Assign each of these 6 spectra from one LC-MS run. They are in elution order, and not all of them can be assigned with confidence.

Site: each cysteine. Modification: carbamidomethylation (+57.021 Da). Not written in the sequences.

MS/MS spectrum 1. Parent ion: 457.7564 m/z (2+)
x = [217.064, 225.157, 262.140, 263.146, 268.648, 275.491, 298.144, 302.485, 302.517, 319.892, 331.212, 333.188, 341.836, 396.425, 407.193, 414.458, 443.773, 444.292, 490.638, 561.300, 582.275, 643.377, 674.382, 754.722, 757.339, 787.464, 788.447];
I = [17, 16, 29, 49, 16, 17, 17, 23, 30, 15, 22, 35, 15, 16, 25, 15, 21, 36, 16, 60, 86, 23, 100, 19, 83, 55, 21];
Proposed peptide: EAAAQIGVR (confidence 55%)
Identified fragments:
y4	444.29
y6	643.38
y3	331.21

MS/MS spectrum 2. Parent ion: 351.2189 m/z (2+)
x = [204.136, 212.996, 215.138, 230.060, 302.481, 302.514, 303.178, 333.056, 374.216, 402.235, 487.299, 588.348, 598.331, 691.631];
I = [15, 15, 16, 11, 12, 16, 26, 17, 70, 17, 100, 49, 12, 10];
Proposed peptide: LTLAGAR (confidence 90%)
Identified fragments:
y5	487.30
y4	374.22
y6	588.35
y3	303.18
b2	215.14

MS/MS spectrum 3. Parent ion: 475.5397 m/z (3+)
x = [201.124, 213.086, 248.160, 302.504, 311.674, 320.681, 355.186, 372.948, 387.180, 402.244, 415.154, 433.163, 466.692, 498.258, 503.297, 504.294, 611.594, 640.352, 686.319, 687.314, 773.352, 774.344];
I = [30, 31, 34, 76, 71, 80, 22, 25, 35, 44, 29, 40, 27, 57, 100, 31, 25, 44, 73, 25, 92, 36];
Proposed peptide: ETNSGYSGMWHR (confidence 85%)
Identified fragments:
y6	773.35
y5	686.32
y3	498.26
y6^2	387.18
b2-H2O	213.09
b4-NH3	415.15

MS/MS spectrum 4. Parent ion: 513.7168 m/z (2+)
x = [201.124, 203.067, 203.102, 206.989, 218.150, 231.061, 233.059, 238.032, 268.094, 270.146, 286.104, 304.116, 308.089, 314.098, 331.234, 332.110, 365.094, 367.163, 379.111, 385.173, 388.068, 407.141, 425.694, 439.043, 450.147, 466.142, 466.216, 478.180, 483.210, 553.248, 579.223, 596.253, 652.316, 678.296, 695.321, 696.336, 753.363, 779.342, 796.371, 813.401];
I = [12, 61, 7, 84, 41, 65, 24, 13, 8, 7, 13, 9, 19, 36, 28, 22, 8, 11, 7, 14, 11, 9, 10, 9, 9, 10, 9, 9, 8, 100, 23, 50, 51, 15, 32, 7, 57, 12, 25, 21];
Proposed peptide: no confident match

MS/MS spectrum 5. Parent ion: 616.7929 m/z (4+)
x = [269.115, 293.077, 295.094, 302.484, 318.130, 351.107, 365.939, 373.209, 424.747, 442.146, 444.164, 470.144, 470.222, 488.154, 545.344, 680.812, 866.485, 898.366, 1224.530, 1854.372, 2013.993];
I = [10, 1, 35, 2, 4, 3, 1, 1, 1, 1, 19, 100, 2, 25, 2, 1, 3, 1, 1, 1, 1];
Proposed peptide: unknown

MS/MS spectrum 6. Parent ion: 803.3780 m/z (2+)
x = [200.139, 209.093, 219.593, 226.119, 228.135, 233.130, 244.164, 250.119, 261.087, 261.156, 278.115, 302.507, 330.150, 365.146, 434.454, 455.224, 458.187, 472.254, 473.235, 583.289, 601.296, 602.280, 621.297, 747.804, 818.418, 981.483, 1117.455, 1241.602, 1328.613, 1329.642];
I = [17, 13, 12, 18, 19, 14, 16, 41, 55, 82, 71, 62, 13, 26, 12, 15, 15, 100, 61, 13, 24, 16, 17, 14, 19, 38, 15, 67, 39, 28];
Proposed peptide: NYSPYYNTIDDLK (confidence 75%)
Identified fragments:
b2	278.12
y10	1241.60
b2-NH3	261.09
a2	250.12
y11	1328.61
y8	981.48
b3	365.15
y7	818.42
y10^2	621.30

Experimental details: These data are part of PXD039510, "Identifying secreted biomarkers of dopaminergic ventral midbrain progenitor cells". Sample source (organism): Homo sapiens. Conditions of this sample: method: label-free LC-MS/MS, Q Exactive HF-X. Proteolytic enzyme: trypsin. These are HCD spectra.